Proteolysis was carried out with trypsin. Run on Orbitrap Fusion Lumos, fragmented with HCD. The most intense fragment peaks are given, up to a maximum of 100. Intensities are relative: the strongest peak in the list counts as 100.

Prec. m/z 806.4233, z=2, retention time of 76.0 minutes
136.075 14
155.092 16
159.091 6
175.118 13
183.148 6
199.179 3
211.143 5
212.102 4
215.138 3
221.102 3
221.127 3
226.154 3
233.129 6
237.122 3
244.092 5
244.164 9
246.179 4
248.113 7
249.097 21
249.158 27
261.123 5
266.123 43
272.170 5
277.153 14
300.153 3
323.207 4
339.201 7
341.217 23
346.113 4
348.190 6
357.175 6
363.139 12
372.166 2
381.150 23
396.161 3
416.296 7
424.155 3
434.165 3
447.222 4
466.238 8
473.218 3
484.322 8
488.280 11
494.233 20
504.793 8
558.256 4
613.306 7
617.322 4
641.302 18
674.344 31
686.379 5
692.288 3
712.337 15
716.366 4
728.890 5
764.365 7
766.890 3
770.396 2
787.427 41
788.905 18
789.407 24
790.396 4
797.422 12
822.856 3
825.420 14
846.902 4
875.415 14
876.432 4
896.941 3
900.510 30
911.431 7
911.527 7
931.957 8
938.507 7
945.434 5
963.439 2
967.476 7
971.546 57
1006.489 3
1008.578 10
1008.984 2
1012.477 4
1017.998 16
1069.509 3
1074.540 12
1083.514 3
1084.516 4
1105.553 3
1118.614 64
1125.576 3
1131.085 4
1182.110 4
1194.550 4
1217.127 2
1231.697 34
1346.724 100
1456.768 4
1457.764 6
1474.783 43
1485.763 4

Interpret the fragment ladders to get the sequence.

Precursor record: m/z 806.4233 | charge 2+ | neutral mass 1610.832 Da.

y series, reading in from the C-terminus, initial value water plus a proton (19.018):
y1 175.118: +156.100 = R
y? 488.280: +313.162 = an unresolved gap
y? 617.322: +129.042 = possibly E
y? 674.344: +57.022 = G
y? 787.427: +113.083 = L/I
y? 900.510: +113.083 = L/I
y? 971.546: +71.036 = A
y? 1118.614: +147.068 = F
y? 1231.697: +113.083 = L/I
y? 1346.724: +115.027 = D
y? 1474.783: +128.059 = Q
The whole peptide (MH+) lies 137.06 above the last y ion, matching H

Reading from the N-terminal end, the b series starts at a proton (1.007):
b2 266.123: +265.116 = a gap that could be H + Q
b3 381.150: +115.027 = D
b4 494.233: +113.083 = L/I
b5 641.302: +147.069 = F
b6 712.337: +71.035 = A
b7 825.420: +113.083 = L/I
b8 938.507: +113.087 = L/I

The steps fix HQDLFALLG[129.042 Da][313.162 Da]R, where a mass stands for residues that they leave open. Mass does not tell L from I, so L stands for either.

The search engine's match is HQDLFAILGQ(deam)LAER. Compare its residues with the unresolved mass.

- Q(deam): calculated 129.043, observed 129.042
- LAE: calculated 313.164, observed 313.162
Total: 1610.842 Da calculated, 1610.832 Da from the precursor.

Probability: 99%
Identified fragments:
1346.72  y12
1118.61  y10
971.55  y9
1474.78  y13
266.12  b2
787.43  y7
1231.70  y11
674.34  y6
900.51  y8
381.15  b3
249.10  b2-NH3
494.23  b4
641.30  b5
712.34  b6
825.42  b7
175.12  y1
797.42  parent-H2O++
363.14  b3-H2O
488.28  y4
466.24  a4
613.31  a5
938.51  b8
248.11  b2-H2O
357.18  int(QDL)
1457.76  y13-NH3
728.89  y13-H2O++
244.09  int(QD)
447.22  int(DLFA)
617.32  y5
1456.77  y13-H2O
300.15  int(LGQ(deam))
770.40  y7-NH3